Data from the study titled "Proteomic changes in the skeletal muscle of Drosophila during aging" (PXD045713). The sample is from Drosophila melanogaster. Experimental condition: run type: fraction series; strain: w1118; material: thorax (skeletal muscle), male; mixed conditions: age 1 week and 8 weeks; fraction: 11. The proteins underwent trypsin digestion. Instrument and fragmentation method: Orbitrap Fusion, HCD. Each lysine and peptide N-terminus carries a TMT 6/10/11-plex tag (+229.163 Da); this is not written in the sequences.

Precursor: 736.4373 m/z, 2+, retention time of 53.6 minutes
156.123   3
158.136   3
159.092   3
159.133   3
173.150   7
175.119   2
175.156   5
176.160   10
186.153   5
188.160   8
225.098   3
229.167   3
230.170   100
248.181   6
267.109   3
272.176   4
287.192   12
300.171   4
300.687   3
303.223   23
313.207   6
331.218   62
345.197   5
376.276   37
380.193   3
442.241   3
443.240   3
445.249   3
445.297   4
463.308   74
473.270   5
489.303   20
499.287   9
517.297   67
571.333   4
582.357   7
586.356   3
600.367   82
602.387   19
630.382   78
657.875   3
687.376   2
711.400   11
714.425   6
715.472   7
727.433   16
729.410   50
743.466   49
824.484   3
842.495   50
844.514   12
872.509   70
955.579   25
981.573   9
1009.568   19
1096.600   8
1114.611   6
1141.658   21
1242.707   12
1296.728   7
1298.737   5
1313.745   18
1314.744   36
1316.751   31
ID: TWLLEHSK (prob. 99%)
Mods: only the fixed ones
Elemental formula: C63[13C]8H112N14[15N]2O17
Calculated monoisotopic mass: 1470.8600 Da
Share of listed intensity explained: 81%
Organism: Drosophila melanogaster
Fragment ions: [(376.276, "y1 +K"), (463.308, "y2 +S"), (600.367, "y3 +H"), (729.410, "y4 +E"), (842.495, "y5 +L"), (955.579, "y6 +L"), (1141.658, "y7 +W"), (571.333, "y7++"), (331.218, "b1 +T"), (517.297, "b2 +W"), (630.382, "b3 +L"), (743.466, "b4 +L"), (872.509, "b5 +E"), (1009.568, "b6 +H"), (1096.600, "b7 +S"), (445.297, "y2-H2O"), (582.357, "y3-H2O"), (711.400, "y4-H2O"), (824.484, "y5-H2O"), (499.287, "b2-H2O"), (303.223, "a1"), (489.303, "a2"), (602.387, "a3"), (715.472, "a4"), (844.514, "a5"), (981.573, "a6"), (727.433, "prec-H2O++"), (225.098, "HS internal"), (267.109, "EH internal"), (272.176, "WL-CO internal"), (300.171, "WL internal"), (380.193, "LEH internal"), (159.092, "Imm-W"), (230.170, "tag ion")]